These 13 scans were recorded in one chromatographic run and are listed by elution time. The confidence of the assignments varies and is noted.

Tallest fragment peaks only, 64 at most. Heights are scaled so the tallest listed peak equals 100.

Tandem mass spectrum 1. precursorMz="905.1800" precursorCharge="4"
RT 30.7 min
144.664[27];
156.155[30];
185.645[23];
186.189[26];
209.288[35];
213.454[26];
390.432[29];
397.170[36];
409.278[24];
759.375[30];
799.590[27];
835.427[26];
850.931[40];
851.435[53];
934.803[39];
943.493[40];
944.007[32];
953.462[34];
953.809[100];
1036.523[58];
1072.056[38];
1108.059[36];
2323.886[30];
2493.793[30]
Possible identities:
#1 EPTSSEQGGLEGSGSAAGEGKPALSEEERQEQTKR at M+1 | low
What each peak is:
mz,ion
397.170,b4-H2O
850.931,y14²⁺
851.435,y14²⁺ M+1
943.493,y16²⁺
953.462,y28³⁺
1036.523,y18²⁺
1072.056,y19²⁺

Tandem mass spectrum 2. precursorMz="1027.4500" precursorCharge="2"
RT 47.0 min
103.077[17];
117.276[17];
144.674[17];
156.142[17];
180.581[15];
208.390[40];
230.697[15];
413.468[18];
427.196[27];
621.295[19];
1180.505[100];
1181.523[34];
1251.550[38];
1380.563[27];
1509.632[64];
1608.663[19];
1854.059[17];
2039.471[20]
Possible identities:
#1 SGGAATVEEAPSEFEEEASR at M+1 | low
What each peak is:
mz,ion
427.196,b6-H2O
1180.505,y10
1251.550,y11
1509.632,y13

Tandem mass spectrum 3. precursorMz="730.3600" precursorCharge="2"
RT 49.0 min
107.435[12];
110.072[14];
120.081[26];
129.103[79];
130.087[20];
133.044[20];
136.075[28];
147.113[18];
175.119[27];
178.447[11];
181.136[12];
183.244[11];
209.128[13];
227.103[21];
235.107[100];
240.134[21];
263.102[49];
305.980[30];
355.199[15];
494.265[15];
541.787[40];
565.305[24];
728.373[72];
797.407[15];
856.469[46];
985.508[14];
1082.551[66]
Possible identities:
#1 DFNPEKYAAFTR at M+1 | high
What each peak is:
mz,ion
120.081,imm F
136.075,imm Y
175.119,y1
227.103,internal PE
235.107,a2
263.102,b2
355.199,internal PEK
494.265,y4
541.787,y9²⁺
565.305,y5
728.373,y6
856.469,y7
985.508,y8
1082.551,y9

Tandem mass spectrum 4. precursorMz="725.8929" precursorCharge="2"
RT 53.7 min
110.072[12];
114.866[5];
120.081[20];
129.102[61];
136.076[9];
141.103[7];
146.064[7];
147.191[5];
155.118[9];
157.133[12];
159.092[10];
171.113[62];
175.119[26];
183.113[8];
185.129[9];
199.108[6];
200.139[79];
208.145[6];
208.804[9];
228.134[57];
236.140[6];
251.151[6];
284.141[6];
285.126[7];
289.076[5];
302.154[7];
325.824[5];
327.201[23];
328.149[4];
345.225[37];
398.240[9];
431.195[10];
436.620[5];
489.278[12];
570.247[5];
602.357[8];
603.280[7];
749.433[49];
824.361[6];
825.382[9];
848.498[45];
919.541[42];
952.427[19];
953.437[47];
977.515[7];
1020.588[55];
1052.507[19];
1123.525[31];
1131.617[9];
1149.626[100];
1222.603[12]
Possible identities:
#1 (+42.01)-MKETAVFINISR | fairly high
From protein: Glyoxylate reductase/hydroxypyruvate reductase (GRHPR, Q9UBQ7); Residues: 234-245; Species: Homo sapiens
What each peak is:
mz,ion
120.081,imm F
146.064,a1
175.119,y1
284.141,b2-H2O
285.126,b2-NH3
302.154,b2
431.195,b3
489.278,y4
602.357,y5
603.280,b5
749.433,y6
848.498,y7
919.541,y8
1020.588,y9
1131.617,y10-H2O
1149.626,y10

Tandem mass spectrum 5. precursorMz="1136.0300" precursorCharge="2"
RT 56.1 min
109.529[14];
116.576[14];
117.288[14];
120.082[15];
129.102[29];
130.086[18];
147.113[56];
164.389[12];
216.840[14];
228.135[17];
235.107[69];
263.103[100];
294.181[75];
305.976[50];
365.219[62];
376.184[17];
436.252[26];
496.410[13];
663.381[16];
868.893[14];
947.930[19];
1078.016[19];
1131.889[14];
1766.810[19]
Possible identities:
#1 DFIEGGADDSITRDDNIAAFK at M+1 | fairly high
From protein: 2-Hydroxyacid oxidase 2 (HAO2, Q9NYQ3); Residues: 23-43; Species: Homo sapiens
What each peak is:
mz,ion
120.082,imm F
129.102,y1-H2O
130.086,y1-NH3
147.113,y1
228.135,internal NI
235.107,a2
263.103,b2
294.181,y2
365.219,y3
376.184,b3
436.252,y4
663.381,y6
947.930,y18²⁺
1078.016,y20²⁺

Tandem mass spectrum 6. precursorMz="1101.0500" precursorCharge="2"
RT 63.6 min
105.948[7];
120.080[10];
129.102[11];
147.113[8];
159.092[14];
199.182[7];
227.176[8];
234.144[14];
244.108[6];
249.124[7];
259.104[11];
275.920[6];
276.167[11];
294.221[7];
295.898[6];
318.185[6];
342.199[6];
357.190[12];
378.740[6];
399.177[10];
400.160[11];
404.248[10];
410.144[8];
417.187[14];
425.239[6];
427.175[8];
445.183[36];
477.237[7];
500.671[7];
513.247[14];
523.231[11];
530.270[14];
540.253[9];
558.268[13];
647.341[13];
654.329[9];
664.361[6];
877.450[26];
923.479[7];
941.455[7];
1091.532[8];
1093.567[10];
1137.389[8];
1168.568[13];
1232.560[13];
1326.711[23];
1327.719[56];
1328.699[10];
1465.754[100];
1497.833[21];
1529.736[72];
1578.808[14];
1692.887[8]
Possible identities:
#1 SNGWILPTVYQGM(+15.99)YNAITR at M+1 | fairly high
From protein: Aldo-keto reductase family 7 member A3 (AKR7A3, O95154); Residues: 159-177; Species: Homo sapiens
What each peak is:
mz,ion
159.092,imm W
259.104,b3
276.167,y2
357.190,internal GWI
417.187,a4
427.175,b4-H2O
445.183,b4
530.270,a5
540.253,b5-H2O
558.268,b5
654.329,b6-NH3
877.450,y8-CH4SO
941.455,y8
1091.532,parent-H2O²⁺
1168.568,y10-CH4SO
1232.560,y10
1529.736,y13

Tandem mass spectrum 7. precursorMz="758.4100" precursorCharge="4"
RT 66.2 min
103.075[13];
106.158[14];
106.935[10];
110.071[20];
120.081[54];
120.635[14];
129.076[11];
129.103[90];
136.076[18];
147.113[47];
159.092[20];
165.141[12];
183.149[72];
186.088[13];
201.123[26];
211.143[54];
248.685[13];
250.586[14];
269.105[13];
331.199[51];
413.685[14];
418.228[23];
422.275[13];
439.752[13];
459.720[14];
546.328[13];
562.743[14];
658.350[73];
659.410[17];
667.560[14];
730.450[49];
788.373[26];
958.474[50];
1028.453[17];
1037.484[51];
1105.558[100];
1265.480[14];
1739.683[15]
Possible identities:
#1 AGIATHFVDSEKLAM(+15.99)LEEDLLALKSPSK at M+1 | fairly high
From protein: 3-hydroxyisobutyryl-CoA hydrolase, mitochondrial (HIBCH, Q6NVY1); Residues: 210-237; Species: Homo sapiens
What each peak is:
mz,ion
110.071,imm H
120.081,imm F
129.103,y1-H2O
147.113,y1
331.199,y3
418.228,y4
422.275,y8²⁺
546.328,y5
659.410,y6
730.450,y7
1037.484,b19²⁺

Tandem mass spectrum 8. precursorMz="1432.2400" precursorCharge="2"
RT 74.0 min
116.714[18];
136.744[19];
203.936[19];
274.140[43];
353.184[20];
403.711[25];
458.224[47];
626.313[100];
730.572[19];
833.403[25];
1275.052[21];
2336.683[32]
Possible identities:
#1 GVAFVQTEKFTFTVPAMPALTPAPSPAS at M+1 | low
#2 GVAFVQ(+0.98)TEKFTFTVPAMPALTPAPSPAS | very low
What each peak is under the best match:
mz,ion
274.140,y3
353.184,internal PAPS
458.224,y5
626.313,y7

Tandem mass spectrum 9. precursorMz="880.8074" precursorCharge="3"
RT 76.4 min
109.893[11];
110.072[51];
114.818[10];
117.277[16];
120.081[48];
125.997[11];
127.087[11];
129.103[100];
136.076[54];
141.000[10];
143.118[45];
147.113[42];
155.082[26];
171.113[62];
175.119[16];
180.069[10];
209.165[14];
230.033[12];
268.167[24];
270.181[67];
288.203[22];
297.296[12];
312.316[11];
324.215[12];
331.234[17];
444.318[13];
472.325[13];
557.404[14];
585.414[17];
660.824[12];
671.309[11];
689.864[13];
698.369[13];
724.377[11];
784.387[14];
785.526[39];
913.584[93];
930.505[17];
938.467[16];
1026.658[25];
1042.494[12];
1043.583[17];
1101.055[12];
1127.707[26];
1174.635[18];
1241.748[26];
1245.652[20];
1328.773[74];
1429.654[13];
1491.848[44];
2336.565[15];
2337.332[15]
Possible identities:
#1 (+26.02)-AGIATHFVDSEKLAMLEEDLLALK | medium
What each peak is:
mz,ion
110.072,imm H
120.081,imm F
127.087,a2
129.103,y1-H2O
147.113,y1
155.082,b2
268.167,b3
331.234,y3
444.318,y4
557.404,y5
689.864,b13-NH3²⁺
698.369,b13²⁺
724.377,b7
930.505,y8
938.467,b9
1042.494,b19²⁺
1043.583,y9
1174.635,y10
1245.652,y11

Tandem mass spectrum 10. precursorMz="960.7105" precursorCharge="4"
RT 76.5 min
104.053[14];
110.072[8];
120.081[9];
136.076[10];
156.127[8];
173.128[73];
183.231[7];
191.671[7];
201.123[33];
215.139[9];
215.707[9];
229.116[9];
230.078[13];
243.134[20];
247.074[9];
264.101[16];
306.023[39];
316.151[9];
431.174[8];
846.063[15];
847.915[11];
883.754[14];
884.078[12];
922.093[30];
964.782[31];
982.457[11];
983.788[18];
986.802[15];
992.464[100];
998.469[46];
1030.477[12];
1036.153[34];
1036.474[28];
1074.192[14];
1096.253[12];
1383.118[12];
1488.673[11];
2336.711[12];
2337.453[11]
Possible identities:
#1 SIDDLEEKVAHAKEENLSMHQMLDQTLLELNNM at M+1 | very low
#2 SIDDLEEKVAHAKEENLSMHQMLDQTLLELN(+0.98)NM | very low
#3 SIDDLEEKVAHAKEEN(+0.98)LSMHQMLDQTLLELNNM | very low
#4 SIDDLEEKVAHAKEENLSMHQ(+0.98)MLDQTLLELNNM | very low
What each peak is under the best match:
mz,ion
104.053,imm M
110.072,imm H
173.128,a2
201.123,b2
215.139,internal TL
229.116,internal ID
243.134,internal LE
247.074,y2-NH3
264.101,y2
316.151,b3
431.174,b4
846.063,b22³⁺
847.915,b15²⁺
883.754,b23³⁺
922.093,b24³⁺
964.782,b25³⁺
998.469,b26³⁺
1036.153,b27³⁺
1488.673,b26-NH3²⁺

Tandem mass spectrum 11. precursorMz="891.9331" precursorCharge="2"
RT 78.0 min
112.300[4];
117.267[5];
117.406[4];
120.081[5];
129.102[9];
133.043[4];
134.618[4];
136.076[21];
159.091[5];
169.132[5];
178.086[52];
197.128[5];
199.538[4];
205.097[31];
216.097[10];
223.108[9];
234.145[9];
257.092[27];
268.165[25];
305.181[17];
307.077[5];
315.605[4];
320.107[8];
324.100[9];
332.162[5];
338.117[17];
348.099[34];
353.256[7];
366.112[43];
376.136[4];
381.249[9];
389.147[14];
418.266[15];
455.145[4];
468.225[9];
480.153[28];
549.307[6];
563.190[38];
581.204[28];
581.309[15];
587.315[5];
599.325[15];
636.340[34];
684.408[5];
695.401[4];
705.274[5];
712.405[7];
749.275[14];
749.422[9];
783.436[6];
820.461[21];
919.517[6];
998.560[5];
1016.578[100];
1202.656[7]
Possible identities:
#1 (+42.01)-YC(+57.02)NTWPVAISMLASK | fairly high
From protein: Sorbitol dehydrogenase (SORD, Q00796); Residues: 300-314; Species: Homo sapiens
What each peak is:
mz,ion
129.102,y1-H2O
133.043,imm C(cam)
136.076,imm Y
159.091,imm W
169.132,internal PV-CO
178.086,a1
197.128,internal PV
216.097,internal NT
234.145,y2
268.165,internal PVA
305.181,y3
332.162,internal ISM
338.117,a2
348.099,b2-H2O
366.112,b2
381.249,internal PVAI
418.266,y4
480.153,b3
549.307,y5
563.190,b4-H2O
581.204,b4
599.325,internal PVAISM
636.340,y6
749.275,b5-H2O
749.422,y7
820.461,y8
919.517,y9
998.560,y10-H2O
1016.578,y10
1202.656,y11

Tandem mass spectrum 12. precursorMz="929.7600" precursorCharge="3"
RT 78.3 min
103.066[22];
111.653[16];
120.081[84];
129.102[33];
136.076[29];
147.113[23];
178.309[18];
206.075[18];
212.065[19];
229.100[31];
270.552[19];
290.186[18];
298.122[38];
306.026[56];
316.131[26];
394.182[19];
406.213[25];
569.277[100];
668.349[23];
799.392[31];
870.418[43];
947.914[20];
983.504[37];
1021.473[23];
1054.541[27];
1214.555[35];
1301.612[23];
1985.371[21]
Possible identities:
#1 DNSKNVFFSPMSMSC(+57.02)ALAMVYMGAK at M+1 | fairly high
From protein: Serpin B6 (SERPINB6, P35237); Residues: 22-46; Species: Homo sapiens
What each peak is:
mz,ion
120.081,imm F
129.102,y1-H2O
136.076,imm Y
147.113,y1
212.065,b2-H2O
229.100,internal PM
298.122,internal SPM-H2O
316.131,internal SPM
394.182,internal MVY
406.213,y4
569.277,y5
668.349,y6
799.392,y7
870.418,y8
983.504,y9
1021.473,b9-H2O
1054.541,y10
1214.555,y11
1301.612,y12

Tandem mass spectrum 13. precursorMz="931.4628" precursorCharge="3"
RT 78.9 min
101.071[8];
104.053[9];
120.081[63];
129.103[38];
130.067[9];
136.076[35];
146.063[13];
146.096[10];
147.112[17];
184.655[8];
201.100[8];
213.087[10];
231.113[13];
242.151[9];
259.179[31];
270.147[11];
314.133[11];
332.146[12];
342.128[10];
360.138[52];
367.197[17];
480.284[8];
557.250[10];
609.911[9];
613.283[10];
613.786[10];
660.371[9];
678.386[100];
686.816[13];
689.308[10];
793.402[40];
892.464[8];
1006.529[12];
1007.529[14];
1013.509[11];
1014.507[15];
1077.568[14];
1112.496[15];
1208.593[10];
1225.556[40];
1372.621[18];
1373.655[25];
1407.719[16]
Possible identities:
#1 (+42.01)-MWISSAEHAGLFLVMANVDPTIGYK | fairly high
From protein: Short/branched chain specific acyl-CoA dehydrogenase, mitochondrial (ACADSB, P45954); Residues: 206-230; Species: Homo sapiens
What each peak is:
mz,ion
104.053,imm M
120.081,imm F
129.103,y1-H2O
136.076,imm Y
146.063,a1
147.112,y1
213.087,internal DP
231.113,internal VM
242.151,internal AGL
314.133,internal DPT
332.146,a2
342.128,b2-H2O
360.138,b2
367.197,y3
480.284,y4
613.283,b11²⁺
613.786,b11²⁺ M+1
660.371,y6-H2O
678.386,y6
686.816,b12²⁺
793.402,y7
892.464,y8
1006.529,y9
1007.529,y9 M+1
1077.568,y10
1112.496,b10
1208.593,y11
1225.556,b11
1372.621,b12

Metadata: The sample was obtained from Homo sapiens. Recorded for this sample: run type: fraction series; material: kidney cortex biopsy, pooled; fraction: gel slice 16. Protease for the digest: trypsin. The mass spectrometer was Q Exactive HF.